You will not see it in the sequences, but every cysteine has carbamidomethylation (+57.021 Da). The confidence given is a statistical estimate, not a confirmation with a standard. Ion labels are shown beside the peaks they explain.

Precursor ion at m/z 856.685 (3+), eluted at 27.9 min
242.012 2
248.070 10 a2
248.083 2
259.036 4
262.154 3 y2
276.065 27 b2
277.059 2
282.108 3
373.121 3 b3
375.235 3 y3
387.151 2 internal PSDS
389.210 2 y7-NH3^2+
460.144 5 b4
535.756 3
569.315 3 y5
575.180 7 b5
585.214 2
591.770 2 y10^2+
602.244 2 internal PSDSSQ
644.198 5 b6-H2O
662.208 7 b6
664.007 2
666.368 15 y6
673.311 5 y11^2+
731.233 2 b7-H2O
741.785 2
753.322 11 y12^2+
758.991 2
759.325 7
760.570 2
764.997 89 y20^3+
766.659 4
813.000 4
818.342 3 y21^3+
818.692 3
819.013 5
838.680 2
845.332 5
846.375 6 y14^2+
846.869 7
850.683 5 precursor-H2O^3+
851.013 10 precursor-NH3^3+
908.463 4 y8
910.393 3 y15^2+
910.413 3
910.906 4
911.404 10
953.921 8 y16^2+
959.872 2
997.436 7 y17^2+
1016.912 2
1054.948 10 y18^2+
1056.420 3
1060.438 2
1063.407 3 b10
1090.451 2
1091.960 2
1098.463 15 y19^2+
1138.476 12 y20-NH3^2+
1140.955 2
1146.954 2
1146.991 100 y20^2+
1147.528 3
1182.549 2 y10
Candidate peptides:
1) DCPSDSSQSVCYNCNQPGHISR: tentative
2) DCPSDSSQSVCYNCNQPGHLSR: tentative
Mass alone cannot separate the I and L versions.
Neutral mass: 2567.033 Da

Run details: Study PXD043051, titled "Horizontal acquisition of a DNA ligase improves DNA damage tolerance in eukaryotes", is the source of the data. Sample organism: Adineta vaga. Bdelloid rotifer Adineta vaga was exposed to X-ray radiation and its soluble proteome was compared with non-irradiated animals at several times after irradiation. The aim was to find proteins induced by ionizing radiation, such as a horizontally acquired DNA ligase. Recorded for this sample: material: whole animal soluble protein extract. Enzyme used for proteolysis: trypsin. MS instrument: timsTOF Pro.